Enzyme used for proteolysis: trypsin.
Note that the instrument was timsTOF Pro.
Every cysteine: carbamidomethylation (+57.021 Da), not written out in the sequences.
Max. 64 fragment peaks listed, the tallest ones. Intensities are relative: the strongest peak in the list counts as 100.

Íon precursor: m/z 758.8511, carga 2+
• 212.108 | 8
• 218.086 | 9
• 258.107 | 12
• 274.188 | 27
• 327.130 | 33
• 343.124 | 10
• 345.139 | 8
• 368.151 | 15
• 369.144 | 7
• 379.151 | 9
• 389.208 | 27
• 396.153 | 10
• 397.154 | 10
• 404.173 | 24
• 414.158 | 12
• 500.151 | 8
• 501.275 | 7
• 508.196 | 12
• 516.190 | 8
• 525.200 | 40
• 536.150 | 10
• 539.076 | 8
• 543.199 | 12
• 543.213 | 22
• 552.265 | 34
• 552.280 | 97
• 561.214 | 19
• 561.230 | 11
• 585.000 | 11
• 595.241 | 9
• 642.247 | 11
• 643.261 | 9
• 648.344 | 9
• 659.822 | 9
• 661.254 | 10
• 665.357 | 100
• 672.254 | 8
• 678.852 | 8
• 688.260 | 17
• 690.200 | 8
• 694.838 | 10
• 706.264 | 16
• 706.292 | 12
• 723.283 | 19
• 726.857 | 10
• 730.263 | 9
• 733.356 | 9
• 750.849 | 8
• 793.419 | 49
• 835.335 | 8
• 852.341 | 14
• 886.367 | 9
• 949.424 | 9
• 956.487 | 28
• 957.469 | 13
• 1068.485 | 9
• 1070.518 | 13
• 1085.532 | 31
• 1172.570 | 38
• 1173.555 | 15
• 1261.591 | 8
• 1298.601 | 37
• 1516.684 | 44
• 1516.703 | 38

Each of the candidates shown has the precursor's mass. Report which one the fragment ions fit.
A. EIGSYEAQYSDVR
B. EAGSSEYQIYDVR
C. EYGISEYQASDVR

B fits best. For the b and y ions, the match counts are 2 for A, 12 for B and 2 for C.

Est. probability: 0.99
Ions assigned:
* 665.357 = y5
* 552.280 = y4
* 793.419 = y6
* 1516.684 = precursor
* 1172.570 = y9
* 1298.601 = y11-H2O
* 327.130 = b4-H2O
* 1085.532 = y8
* 956.487 = y7
* 389.208 = y3
* 274.188 = y2
* 561.214 = b6
* 706.264 = b7-H2O
* 852.341 = b8
* 258.107 = b3
* 414.158 = b5-H2O
* 543.199 = b6-H2O
* 648.344 = y5-NH3
* 1068.485 = y8-NH3
* 345.139 = b4